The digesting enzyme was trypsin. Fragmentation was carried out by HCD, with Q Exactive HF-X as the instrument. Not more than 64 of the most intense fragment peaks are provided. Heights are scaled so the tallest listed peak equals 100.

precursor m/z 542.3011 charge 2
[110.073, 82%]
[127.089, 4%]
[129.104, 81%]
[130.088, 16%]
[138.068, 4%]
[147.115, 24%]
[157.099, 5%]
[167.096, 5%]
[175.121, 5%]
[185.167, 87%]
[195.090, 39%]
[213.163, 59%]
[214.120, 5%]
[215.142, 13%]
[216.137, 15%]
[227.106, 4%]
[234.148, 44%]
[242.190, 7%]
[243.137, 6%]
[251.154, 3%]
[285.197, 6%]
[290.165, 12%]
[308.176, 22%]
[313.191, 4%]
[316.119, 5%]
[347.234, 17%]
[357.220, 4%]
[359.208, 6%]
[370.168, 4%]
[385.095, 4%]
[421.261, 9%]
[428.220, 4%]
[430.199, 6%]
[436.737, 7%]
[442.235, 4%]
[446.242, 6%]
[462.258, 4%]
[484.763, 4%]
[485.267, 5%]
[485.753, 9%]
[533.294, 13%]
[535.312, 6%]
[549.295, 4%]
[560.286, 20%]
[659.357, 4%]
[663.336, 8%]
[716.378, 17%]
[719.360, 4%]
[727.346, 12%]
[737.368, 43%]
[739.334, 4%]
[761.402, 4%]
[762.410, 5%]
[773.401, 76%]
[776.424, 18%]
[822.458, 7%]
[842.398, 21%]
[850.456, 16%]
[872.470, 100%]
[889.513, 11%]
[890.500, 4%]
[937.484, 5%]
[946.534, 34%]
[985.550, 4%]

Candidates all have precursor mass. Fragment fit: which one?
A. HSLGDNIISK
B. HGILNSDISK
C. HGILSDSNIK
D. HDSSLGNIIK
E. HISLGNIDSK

Option B. b and y ion matches: 7 for A, 15 for B, 9 for C, 3 for D and 7 for E.

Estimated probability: 99%
Fragment annotation:
110.073: Imm-H
129.104: y1-18
234.148: y2
737.368: b7
195.090: b2
946.534: y9
147.115: y1
308.176: b3
776.424: y7
347.234: y3
850.456: b8
130.088: y1-17
216.137: y2-18
533.294: p-18^2
290.165: b3-18
889.513: y8
421.261: b4
663.336: y6
822.458: a8
535.312: b5
430.199: int. LNSD
167.096: a2
937.484: b9
719.360: b7-18
549.295: y5
462.258: y4
Further peaks fit a co-eluting peptide: VIVGGVNSPSR, charge 2, m/z 542.82; its peaks: y1 175.121, b2 213.163, y3 359.208, y4 446.242, y5 560.286, y6 659.357, y7 716.378, y8 773.401, y9 872.470, y10 985.550